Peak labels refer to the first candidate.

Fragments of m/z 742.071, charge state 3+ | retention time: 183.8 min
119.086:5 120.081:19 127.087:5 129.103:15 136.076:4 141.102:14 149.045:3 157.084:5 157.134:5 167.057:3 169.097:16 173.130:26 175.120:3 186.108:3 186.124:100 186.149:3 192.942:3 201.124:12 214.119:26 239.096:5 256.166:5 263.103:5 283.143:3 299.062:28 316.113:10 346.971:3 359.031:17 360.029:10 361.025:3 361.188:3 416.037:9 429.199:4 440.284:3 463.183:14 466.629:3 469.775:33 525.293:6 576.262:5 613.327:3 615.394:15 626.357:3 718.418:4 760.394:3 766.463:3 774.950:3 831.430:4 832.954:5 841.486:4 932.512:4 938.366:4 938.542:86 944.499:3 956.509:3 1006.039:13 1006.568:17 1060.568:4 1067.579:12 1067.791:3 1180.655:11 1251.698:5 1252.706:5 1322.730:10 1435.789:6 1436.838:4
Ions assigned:
  120.081 immonium F
  175.120 y1
  186.124 a2
  214.119 b2
  256.166 int LAA
  263.103 int FD
  316.113 int DEA
  361.188 b3
  429.199 int DEAI
  463.183 int FDEA
  469.775 y8(2+)
  525.293 y9-H2O(2+)
  615.394 y5
  626.357 y11(2+)
  718.418 y13(2+)
  774.950 y14(2+)
  841.486 y7
  932.512 y17(2+)
  938.542 y8
  1006.039 y18(2+)
  1067.579 y9
  1180.655 y10
  1251.698 y11
  1252.706 y11 M+1
  1322.730 y12
Best match: NVFDEAILAALEPPEPKKSR (confidence 0.99)
PTMs: none
Calculated monoisotopic mass: 2223.1899 Da
Intensity explained: 60%
Backbone bonds with an ion: 12 of 19
Source protein: Cell division control protein 42 homolog (CDC42, P60953)
Location: 167-186
Taxon: Homo sapiens
Residues whose order the peaks leave open: N1-V2, D4-A6, P14-E15, P16-S19

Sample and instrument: organism=Homo sapiens. Experimental condition: material: peripheral blood mononuclear cells; treatment: inflammatory stimulation plus dexamethasone; extract: cytoplasmic proteins. Proteolysis was carried out with trypsin. The fragments were produced by HCD.